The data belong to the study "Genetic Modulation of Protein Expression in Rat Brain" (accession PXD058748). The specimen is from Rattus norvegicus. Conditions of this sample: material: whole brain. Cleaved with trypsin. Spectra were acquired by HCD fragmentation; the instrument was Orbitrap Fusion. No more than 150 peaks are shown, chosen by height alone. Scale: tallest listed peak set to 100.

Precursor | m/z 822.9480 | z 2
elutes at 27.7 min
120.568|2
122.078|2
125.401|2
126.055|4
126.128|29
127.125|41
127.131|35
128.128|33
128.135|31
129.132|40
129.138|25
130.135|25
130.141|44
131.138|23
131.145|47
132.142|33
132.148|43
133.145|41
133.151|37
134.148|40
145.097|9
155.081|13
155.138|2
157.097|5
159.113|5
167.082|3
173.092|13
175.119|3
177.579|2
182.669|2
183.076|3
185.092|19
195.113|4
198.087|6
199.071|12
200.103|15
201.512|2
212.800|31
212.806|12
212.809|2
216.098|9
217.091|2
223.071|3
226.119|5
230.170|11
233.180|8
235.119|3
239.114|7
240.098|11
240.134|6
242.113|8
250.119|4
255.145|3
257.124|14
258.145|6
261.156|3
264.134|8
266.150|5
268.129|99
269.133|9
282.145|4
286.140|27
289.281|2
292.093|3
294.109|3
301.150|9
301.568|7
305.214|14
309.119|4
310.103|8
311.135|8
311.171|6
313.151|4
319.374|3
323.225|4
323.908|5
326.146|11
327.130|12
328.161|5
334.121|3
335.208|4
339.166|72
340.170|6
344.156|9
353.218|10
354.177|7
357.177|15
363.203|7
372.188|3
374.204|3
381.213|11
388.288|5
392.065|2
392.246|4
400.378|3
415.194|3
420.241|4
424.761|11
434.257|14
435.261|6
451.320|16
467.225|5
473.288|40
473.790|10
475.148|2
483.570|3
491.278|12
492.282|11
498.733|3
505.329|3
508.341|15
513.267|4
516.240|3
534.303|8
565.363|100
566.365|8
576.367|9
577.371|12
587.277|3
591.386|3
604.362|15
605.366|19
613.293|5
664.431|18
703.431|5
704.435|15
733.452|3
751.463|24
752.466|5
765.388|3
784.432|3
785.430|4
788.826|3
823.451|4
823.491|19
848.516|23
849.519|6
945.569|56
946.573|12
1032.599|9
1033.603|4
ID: (ac)-AATAQQSPPSVGGK(tmtpro)
Confidence: 99%
Modifications: acetylation on the N-terminus and a TMTpro tag on K14
Formula: C64[13C]7H118N18[15N]2O24
Calculated monoisotopic mass: 1643.8803 Da
Precursor error: +0.7 ppm
Share of listed intensity explained: 74%
Backbone bonds with an ion: 11 of 13
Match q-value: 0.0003
Observed mass: 1643.881 Da
Residues the ladder does not order: A1-A2
Identified fragments:
- 126.13: reporter ion
- 127.13: reporter ion
- 127.13: reporter ion
- 128.13: reporter ion
- 128.14: reporter ion
- 129.13: reporter ion
- 129.14: reporter ion
- 130.14: reporter ion
- 130.14: reporter ion
- 131.14: reporter ion
- 131.15: reporter ion
- 132.14: reporter ion
- 132.15: reporter ion
- 133.15: reporter ion
- 133.15: reporter ion
- 134.15: reporter ion
- 145.10: internal AT-CO
- 155.08: internal AT-H2O
- 157.10: a2
- 167.08: b2-H2O
- 173.09: internal AT
- 185.09: b2
- 195.11: internal PP
- 198.09: internal QS-H2O
- 200.10: internal AQ
- 216.10: internal QS
- 257.12: internal QQ
- 258.15: a3
- 264.13: internal SPP-H2O
- 268.13: b3-H2O
- 269.13: b3-H2O 13C
- 282.15: internal SPP
- 286.14: b3
- 301.15: internal TAQ
- 305.21: tag ion
- 313.15: internal QSP
- 326.15: internal QQS-H2O
- 328.16: internal AQQ
- 339.17: b4-H2O
- 340.17: b4-H2O 13C
- 344.16: internal QQS
- 357.18: b4
- 372.19: internal ATAQ
- 381.21: internal PPSV
- 415.19: internal AQQS
- 451.32: y1
- 467.23: b5-H2O
- 473.29: y7++
- 473.79: y7++ 13C
- 508.34: y2
- 565.36: y3
- 566.37: y3 13C
- 613.29: b6
- 664.43: y4
- 733.45: y5-H2O
- 751.46: y5
- 752.47: y5 13C
- 848.52: y6
- 849.52: y6 13C
- 945.57: y7
- 946.57: y7 13C
- 1032.60: y8
- 1033.60: y8 13C